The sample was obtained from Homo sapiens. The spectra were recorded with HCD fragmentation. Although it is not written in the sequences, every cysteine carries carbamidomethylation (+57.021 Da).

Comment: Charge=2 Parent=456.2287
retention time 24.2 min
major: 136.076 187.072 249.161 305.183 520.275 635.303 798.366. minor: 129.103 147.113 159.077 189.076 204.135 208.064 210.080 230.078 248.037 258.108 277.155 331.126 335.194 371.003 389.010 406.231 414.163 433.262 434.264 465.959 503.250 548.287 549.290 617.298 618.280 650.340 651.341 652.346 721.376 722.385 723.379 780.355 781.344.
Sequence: LYDNTTGK
Match confidence: 0.99
Runners-up: none found
Mods: none | Calculated monoisotopic mass: 910.4396 Da | Precursor error: +3.5 ppm | Intensity explained: 75% | Measured neutral mass: 910.443 Da | Residues the ladder does not order: none
Peak identities: y1 147.113, y2 204.135, y3 305.183, y4 406.231, y5 520.275, y6 635.303, y7 798.366, b2 277.155, y1-H2O 129.103, y5-NH3 503.250, y6-NH3 618.280, y7-H2O 780.355, y7-NH3 781.344, a2 249.161, internal TG 159.077, internal DN 230.078, internal DNT 331.126, immonium Y 136.076